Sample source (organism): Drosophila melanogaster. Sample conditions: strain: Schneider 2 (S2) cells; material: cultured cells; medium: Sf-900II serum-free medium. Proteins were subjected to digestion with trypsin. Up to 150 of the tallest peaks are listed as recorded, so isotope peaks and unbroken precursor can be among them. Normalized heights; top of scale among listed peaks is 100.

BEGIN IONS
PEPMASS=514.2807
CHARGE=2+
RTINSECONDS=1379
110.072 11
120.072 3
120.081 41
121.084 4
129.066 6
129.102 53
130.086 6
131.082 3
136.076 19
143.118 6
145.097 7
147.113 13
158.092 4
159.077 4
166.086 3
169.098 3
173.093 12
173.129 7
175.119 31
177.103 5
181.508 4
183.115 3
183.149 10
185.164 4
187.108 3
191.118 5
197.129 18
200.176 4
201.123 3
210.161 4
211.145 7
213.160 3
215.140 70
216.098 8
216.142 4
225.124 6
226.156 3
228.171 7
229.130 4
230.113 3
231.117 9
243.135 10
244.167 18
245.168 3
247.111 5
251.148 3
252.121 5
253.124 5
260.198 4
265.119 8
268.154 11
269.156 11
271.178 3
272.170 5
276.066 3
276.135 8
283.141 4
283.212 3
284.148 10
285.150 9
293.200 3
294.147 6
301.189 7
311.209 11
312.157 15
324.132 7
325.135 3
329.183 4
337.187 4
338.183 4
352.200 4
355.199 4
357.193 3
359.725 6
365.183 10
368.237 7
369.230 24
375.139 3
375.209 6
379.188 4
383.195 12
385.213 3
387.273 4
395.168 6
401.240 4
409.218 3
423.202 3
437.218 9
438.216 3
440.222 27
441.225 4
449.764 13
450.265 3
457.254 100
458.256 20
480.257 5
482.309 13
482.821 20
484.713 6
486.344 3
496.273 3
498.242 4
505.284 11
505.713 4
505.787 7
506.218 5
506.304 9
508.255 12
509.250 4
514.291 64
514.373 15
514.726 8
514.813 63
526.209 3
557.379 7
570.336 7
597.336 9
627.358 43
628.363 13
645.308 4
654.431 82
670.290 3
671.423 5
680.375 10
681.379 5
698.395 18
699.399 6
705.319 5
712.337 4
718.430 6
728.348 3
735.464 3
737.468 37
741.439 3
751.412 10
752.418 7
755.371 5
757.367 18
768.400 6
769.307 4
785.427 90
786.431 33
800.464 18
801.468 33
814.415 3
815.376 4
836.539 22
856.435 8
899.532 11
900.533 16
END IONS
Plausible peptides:
#1 EISAGIPANR	99%
Mods: none; Molecular formula: C43H74N14O15; Precursor error: +1.0 ppm; Explained intensity: 30%; Bond coverage: 7 of 9; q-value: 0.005; Residues the ladder does not order: P7-N9
Annotated peaks: y1 (175.119), y4 (457.254), y5 (570.336), y6 (627.358), y7 (698.395), y8 (785.427), y9²⁺ (449.764), b2 (243.135), y1-NH3 (158.092), y8-NH3 (768.400), b2-H2O (225.124), b3-H2O (312.157), b4-H2O (383.195), a2 (215.140), int. SAG (216.098), int. PAN (283.141), int. ISAG (329.183), a2 isotope (216.142), y9²⁺ isotope (450.265), y4 isotope (458.256), y6 isotope (628.363), y7 isotope (699.399), y8 isotope (786.431)